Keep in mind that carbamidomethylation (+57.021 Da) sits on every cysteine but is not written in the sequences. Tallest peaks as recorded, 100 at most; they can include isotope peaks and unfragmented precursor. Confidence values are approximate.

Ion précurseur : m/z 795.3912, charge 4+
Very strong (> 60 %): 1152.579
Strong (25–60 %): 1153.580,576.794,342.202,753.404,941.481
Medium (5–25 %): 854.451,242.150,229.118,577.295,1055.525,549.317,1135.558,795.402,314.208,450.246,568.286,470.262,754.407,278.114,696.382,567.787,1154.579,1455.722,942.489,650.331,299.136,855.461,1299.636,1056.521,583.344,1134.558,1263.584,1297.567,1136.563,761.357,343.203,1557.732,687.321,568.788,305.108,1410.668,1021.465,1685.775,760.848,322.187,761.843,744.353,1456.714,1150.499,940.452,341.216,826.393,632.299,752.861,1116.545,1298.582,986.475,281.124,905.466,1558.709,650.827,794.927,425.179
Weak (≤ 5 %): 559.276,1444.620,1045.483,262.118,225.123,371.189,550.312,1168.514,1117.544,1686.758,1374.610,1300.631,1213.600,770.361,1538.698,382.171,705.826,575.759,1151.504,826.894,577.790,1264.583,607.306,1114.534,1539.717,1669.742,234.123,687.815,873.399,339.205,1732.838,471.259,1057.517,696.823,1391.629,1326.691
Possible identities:
  (ac)-SVIQLETEDRLEYNFFPNSTGFVQFR, 0.99
Modified residues: acetylation on the N-terminus; Backbone bonds with an ion: 18 of 25; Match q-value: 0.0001; Protein: Farnesoic acid O-methyl transferase domain-containing protein (PSYICH_LOCUS7491, A0A9P0CVC4); Observed mass: 3177.536 Da; Residues whose order the peaks leave open: S1-V2, E6-R10, Y13-N14, F25-R26
Fragment assignments: 322.187 = y2, 450.246 = y3, 549.317 = y4, 696.382 = y5, 753.404 = y6, 854.451 = y7, 941.481 = y8, 1055.525 = y9, 1152.579 = y10, 576.794 = y10^2+, 1299.636 = y11, 650.331 = y11^2+, 229.118 = b2, 342.202 = b3, 470.262 = b4, 583.344 = b5, 1213.600 = b10, 607.306 = b10^2+, 1326.691 = b11, 1455.722 = b12, 1732.838 = b14, 940.452 = b15^2+, 1134.558 = y10-H2O, 1135.558 = y10-NH3, 567.787 = y10-H2O^2+, 568.286 = y10-NH3^2+, 1410.668 = y23-NH3^2+, 314.208 = a3, 234.123 = NF-CO internal, 242.150 = IQ internal, 262.118 = NF internal, 278.114 = YN internal, 281.124 = PNS-H2O internal, 299.136 = PNS internal, 341.216 = VIQ internal, 371.189 = QLE internal, 425.179 = YNF internal, 343.203 = b3 iso1, 568.788 = y10-NH3^2+ iso1, 577.295 = y10^2+ iso1, 650.827 = y11^2+ iso1, 754.407 = y6 iso1, 855.461 = y7 iso1, 942.489 = y8 iso1, 1056.521 = y9 iso1, 1057.517 = y9 iso2, 1136.563 = y10-NH3 iso1, 1153.580 = y10 iso1, 1154.579 = y10 iso2, 1300.631 = y11 iso1, 1456.714 = b12 iso1

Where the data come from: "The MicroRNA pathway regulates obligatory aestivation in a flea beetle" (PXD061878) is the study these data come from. Organism of origin: Psylliodes chrysocephalus. Conditions of this sample: material: whole body, adult females (pool of 4). Proteins were subjected to digestion with trypsin. The spectra come from Q Exactive, and fragmentation was by HCD.